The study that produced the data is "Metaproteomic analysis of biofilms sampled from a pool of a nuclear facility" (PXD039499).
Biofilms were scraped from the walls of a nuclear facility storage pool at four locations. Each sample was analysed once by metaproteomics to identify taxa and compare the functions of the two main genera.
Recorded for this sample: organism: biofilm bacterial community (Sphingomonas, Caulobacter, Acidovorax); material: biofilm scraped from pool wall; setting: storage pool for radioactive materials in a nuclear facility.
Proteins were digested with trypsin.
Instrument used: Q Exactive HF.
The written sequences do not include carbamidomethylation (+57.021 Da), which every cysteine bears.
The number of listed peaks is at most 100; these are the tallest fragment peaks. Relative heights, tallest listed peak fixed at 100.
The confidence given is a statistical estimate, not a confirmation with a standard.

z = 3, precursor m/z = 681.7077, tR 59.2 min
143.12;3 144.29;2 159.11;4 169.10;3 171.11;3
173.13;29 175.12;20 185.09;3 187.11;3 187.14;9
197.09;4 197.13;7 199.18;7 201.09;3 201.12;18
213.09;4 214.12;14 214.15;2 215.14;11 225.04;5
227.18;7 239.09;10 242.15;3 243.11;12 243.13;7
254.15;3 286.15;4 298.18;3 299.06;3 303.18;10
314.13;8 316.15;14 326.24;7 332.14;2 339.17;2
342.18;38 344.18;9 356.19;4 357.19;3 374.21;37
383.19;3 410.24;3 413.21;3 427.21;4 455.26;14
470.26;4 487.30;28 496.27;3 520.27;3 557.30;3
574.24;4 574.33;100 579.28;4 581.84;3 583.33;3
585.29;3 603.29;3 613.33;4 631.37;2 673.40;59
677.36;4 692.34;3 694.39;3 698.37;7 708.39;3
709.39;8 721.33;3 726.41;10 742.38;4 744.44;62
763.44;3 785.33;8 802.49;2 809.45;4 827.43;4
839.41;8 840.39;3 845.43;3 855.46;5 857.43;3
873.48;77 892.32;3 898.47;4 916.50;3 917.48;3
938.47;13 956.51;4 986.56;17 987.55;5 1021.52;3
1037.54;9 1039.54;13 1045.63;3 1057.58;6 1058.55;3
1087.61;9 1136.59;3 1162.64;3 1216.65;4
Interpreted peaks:
y1 +R: 175.12
y2 +Q: 303.18
y3 +A: 374.21
y4 +L: 487.30
y5 +S: 574.33
y6 +V: 673.40
y7 +A: 744.44
y8 +E: 873.48
y9 +L: 986.56
y10 +T: 1087.61
y11 +E: 1216.65
b2 +VN: 214.12
b3 +Q: 342.18
b4 +I: 455.26
b6 +GT: 613.33
b7 +L: 726.41
b9 +TE: 956.51
y2-NH3: 286.15
y3-NH3: 357.19
y5-NH3: 557.30
b2-NH3: 197.09
b7-NH3: 709.39
b8-H2O: 809.45
b10-H2O: 1039.54
int IG-CO: 143.12
int VS-CO: 159.11
int VS-H2O: 169.10
int IG: 171.11
int SL-CO: 173.13
int VS: 187.11
int TL-CO: 187.14
int TL-H2O: 197.13
int EA: 201.09
int SL: 201.12
int QI-CO: 214.15
int TL: 215.14
int QI: 242.15
int NQ: 243.11
int LE: 243.13
int TET-H2O: 314.13
int TET: 332.14
int LTE: 344.18
int NQI: 356.19
Top hit: VNQIGTLTETLEAVSLAQR
Posterior probability: 99%
Runners-up: none in contention
Modifications: none; Error: +0.2 ppm; Matched intensity: 74%; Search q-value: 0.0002; Observed mass: 2042.101 Da; Residues whose order the peaks leave open: V1-N2, G5-T6